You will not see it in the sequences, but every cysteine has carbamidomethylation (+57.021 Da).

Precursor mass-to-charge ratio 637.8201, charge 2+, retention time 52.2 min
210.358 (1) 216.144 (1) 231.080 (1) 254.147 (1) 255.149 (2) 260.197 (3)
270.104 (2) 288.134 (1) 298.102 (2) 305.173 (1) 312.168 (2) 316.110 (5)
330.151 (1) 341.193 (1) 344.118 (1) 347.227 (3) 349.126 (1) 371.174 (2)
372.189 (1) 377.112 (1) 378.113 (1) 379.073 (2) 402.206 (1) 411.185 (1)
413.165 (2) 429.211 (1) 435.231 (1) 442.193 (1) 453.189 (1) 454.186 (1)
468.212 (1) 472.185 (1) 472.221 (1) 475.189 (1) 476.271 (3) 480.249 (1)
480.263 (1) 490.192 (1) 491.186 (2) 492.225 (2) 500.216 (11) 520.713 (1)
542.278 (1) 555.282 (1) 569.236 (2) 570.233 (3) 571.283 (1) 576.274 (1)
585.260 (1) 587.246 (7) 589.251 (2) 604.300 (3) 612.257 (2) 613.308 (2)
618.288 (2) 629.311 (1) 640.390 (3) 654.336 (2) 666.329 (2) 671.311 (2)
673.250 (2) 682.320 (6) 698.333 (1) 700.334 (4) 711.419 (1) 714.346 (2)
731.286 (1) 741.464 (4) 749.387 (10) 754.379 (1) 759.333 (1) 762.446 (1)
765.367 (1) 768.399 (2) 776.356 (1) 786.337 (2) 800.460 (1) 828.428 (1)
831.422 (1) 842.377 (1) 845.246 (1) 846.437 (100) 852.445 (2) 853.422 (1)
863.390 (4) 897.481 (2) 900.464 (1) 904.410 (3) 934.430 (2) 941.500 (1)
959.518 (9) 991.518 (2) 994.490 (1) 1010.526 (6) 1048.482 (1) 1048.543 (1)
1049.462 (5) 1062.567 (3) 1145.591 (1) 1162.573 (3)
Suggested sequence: EGELPICESLK
Confidence: 0.99
Alternative assignments: n/a
Mods: only the fixed ones
Molecular formula: C54H91N13O20S
Bond coverage: 7 of 10
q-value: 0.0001
Fragment assignments:
260.197	y2
298.102	b3-H2O
316.110	b3
347.227	y3
371.174	PIC internal
377.112	CES internal
411.185	b4-H2O
476.271	y4
480.263	y8^2+
490.192	ICES internal
500.216	PICE internal
587.246	PICES internal
618.288	y5-H2O
629.311	parent-NH3^2+
700.334	PICESL internal
749.387	y6
828.428	y7-H2O
846.437	y7
941.500	y8-H2O
959.518	y8
1145.591	y10

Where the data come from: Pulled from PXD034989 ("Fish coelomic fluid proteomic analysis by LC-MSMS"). Digested with trypsin. MS instrument: timsTOF Pro.